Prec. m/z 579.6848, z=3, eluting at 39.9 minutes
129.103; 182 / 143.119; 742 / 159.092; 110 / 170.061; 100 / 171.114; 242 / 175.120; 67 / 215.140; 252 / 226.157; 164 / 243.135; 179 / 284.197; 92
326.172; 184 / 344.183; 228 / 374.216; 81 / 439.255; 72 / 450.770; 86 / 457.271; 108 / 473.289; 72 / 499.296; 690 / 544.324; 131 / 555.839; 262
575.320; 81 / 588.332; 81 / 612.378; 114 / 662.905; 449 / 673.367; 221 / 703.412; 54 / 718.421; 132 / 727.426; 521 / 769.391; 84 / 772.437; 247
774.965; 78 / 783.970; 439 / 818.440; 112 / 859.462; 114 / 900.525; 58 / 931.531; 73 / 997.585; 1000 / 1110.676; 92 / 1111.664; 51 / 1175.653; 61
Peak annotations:
143.12  a2
171.11  b2
175.12  y1
215.14  int(TL)
226.16  int(PK)
243.14  int(IE)
284.20  b3
326.17  int(IET-H2O)
344.18  int(IET)
374.22  y3
450.77  y8++
457.27  int(IIET)
473.29  y4
499.30  y9++
544.32  y5
555.84  y10++
612.38  y11++
662.91  y12++
673.37  y6
718.42  y13-H2O++
727.43  y13++
772.44  y7
774.97  y14-H2O++
783.97  y14++
900.53  y8
997.59  y9
1110.68  y10
First choice: GIIETLLPKVEAVAQR [99%]
Formula: C78H137N21O23 | Monoisotopic mass: 1736.0196 Da | Precursor mass error: +7.4 ppm | Share of listed intensity explained: 86% | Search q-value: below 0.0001 | Source protein: Uncharacterized protein (C3Y92_06070, A0A4P6HLM1) | Position in protein: 137-152 | Precursor neutral mass: 1736.033 Da | Residues the ladder does not order: G1-I2, A14-Q15
Looks chimeric with: WADKVGGDISIMLLDKASLER, 4+, precursor 580.07. Ions: y5 575.32, y6 703.41, y7 818.44, y8 931.53, y10 1175.65

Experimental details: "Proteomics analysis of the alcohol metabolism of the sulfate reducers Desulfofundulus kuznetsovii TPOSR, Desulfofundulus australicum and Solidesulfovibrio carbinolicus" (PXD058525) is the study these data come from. Sample conditions: material: cells; genotype: wild type; treatment: electron donor: methanol; dose: 20 mM; medium: sulfate basal medium with cobalt and vitamin B12; time: mid-exponential phase. Enzyme used for proteolysis: trypsin. Fragmentation was carried out by HCD, with Orbitrap Exploris 480 as the instrument.